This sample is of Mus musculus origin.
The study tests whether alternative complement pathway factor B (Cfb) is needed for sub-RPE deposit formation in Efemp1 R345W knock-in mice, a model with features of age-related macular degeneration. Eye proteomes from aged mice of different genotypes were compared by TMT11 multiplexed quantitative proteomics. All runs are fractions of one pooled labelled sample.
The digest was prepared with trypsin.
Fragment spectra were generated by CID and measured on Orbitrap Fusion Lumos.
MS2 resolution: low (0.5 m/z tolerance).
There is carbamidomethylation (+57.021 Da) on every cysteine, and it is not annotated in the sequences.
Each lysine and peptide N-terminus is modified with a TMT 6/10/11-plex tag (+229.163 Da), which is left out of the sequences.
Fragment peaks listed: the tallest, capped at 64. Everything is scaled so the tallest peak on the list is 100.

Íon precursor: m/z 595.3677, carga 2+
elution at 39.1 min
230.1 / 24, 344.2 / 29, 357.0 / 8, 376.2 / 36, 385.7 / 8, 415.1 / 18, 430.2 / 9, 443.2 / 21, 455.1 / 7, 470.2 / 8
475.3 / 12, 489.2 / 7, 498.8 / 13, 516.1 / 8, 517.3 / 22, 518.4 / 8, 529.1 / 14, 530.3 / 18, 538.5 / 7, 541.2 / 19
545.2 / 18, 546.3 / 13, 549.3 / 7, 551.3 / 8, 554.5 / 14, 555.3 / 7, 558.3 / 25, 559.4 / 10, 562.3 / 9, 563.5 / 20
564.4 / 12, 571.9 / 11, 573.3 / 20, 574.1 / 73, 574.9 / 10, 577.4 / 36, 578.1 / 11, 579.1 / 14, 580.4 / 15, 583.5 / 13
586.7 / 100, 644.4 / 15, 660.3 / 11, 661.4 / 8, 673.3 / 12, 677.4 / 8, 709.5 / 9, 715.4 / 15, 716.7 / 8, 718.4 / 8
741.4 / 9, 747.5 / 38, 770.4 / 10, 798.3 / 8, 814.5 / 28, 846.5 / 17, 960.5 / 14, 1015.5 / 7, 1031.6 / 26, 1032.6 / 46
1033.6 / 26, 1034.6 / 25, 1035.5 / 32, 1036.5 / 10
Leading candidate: NVSNAVK
Confidence: very strong
Modified residues: only the fixed ones
Formula: C46[13C]8H94N12[15N]2O15
Bond coverage: 6 of 6
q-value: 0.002
Source protein: Sorting nexin-13 (Snx13, Q6PHS6)
Residues: 702-708
Species: Mus musculus
Observed mass: 1188.721 Da
Identified fragments:
prec-H2O(2+): 586.7
y5: 747.5
y1: 376.2
b1: 344.2
b6: 814.5
b2: 443.2
b3: 530.3
y6: 846.5
b5: 715.4
b4: 644.4
y2: 475.3
y4: 660.3